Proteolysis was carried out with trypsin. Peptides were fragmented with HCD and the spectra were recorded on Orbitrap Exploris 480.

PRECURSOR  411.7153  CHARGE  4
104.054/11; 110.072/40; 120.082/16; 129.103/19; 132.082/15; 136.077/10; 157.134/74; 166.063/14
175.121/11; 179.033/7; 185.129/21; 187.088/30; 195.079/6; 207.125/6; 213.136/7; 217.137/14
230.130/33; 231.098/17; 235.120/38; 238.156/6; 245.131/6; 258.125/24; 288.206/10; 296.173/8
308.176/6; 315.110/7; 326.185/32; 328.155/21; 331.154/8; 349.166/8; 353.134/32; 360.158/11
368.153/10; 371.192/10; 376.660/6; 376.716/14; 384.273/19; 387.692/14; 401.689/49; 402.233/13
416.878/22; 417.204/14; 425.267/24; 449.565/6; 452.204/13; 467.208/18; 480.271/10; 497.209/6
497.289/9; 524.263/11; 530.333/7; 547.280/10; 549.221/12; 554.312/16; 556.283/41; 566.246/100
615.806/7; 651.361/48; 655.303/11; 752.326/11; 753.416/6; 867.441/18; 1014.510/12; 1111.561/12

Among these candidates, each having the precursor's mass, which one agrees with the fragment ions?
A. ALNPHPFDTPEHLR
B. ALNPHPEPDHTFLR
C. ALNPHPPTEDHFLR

Option A. The matched b and y ions number 14 for A, 8 for B and 8 for C.

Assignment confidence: 0.99
Identified fragments:
mz,ion
110.072,imm H
120.082,imm F
157.134,a2
175.121,y1
185.129,b2
213.136,y3^2
288.206,y2
326.185,y5^2
328.155,internal-TPE
349.166,internal-NPH
360.158,internal-PFD
371.192,y9^3
416.878,y10^3
425.267,y3
547.280,y9-18^2
554.312,y4
556.283,y9^2
615.806,y10-18^2
651.361,y5
867.441,y7
1014.510,y8
1111.561,y9